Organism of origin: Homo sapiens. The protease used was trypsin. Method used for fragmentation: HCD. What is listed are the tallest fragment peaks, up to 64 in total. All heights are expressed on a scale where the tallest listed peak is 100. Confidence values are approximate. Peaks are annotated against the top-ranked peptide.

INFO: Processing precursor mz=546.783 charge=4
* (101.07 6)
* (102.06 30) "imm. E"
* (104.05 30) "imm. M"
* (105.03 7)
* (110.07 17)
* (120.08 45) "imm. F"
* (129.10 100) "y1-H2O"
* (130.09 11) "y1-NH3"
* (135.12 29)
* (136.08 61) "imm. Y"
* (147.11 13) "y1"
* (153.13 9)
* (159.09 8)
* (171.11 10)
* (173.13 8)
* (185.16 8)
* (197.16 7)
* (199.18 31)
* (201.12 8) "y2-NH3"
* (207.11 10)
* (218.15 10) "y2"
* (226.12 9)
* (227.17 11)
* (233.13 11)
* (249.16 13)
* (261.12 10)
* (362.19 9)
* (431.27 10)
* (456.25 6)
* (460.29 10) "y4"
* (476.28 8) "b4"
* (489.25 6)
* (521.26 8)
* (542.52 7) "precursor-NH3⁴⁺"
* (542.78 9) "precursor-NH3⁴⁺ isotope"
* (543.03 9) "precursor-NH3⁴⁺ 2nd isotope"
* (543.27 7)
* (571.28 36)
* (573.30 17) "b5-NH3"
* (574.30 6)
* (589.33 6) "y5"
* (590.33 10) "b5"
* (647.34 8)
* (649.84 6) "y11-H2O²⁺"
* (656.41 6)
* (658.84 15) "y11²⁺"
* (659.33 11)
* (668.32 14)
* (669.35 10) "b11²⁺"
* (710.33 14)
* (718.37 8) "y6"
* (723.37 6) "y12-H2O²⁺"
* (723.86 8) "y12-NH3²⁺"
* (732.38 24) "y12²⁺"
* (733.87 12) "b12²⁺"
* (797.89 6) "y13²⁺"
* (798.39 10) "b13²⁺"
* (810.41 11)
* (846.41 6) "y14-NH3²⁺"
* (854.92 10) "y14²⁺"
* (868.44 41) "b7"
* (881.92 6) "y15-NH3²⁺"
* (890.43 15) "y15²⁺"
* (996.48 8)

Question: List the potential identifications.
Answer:
  KLYANMFERLAEEENKAK (firm)
Probably mixed in: REGIDPTPYYWYTDQRK, 4+, precursor 547.77. Ions: y3 431.27, b4 456.25, b5 571.28, y5 647.34, y6 810.41, y7 996.48